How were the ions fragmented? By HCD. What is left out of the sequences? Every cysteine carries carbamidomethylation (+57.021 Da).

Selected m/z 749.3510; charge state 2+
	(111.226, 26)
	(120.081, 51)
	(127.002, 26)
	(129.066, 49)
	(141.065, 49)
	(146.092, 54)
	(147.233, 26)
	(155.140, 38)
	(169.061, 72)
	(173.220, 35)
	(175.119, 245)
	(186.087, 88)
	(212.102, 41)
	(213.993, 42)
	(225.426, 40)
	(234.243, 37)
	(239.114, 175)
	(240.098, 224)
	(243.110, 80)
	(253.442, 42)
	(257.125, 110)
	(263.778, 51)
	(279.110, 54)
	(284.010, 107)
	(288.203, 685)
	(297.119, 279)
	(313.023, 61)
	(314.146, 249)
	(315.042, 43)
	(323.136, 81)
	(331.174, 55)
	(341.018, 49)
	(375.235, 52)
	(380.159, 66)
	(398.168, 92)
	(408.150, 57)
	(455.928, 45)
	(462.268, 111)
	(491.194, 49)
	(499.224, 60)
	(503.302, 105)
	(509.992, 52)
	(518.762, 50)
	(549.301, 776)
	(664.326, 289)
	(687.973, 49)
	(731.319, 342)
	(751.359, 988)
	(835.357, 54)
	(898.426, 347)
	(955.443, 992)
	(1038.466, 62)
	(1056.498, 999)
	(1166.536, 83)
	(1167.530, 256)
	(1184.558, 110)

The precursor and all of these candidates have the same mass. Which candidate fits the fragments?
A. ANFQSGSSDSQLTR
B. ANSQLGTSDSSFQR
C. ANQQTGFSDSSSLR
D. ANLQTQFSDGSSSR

C; ANQQTGFSDSSSLR. b and y ions with a match: 2 for A, 2 for B, 13 for C and 2 for D.

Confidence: very strong, 99%
Peaks accounted for: 175.119 y1, 288.203 y2, 375.235 y3, 462.268 y4, 549.301 y5, 664.326 y6, 751.359 y7, 898.426 y8, 955.443 y9, 1056.498 y10, 1184.558 y11, 186.087 b2, 314.146 b3, 1166.536 y11-H2O, 1167.530 y11-NH3, 169.061 b2-NH3, 297.119 b3-NH3, 243.110 int NQ, 257.125 int QQ, 120.081 imm. F